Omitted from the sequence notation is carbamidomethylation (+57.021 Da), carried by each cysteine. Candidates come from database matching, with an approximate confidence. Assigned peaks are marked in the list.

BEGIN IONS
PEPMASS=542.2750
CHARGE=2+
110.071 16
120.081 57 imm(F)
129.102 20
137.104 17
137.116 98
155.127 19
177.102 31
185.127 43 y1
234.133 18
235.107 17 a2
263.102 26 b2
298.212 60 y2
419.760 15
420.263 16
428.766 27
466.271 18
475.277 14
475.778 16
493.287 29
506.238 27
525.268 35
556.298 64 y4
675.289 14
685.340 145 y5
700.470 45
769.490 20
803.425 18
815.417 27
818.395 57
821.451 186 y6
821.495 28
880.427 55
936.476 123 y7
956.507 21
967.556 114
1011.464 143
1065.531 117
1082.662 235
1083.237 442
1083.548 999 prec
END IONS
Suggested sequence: FDK[Label:13C(6)15N(2)]EEEIR[Label:13C(6)15N(4)] [firm, 99%]
Modifications: a heavy SILAC label on K3 and a heavy SILAC label on R8
Calculated monoisotopic mass: 1082.5363 Da
Intensity explained: 50%
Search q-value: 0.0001
Species: Homo sapiens
Neutral mass: 1082.535 Da

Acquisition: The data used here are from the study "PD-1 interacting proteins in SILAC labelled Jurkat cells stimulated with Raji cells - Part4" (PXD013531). The sample material stems from Homo sapiens. Cleavage enzyme: trypsin. Source instrument: Orbitrap Fusion Lumos. Fragment peaks have been charge-reduced to 1+ wherever their charge could be determined.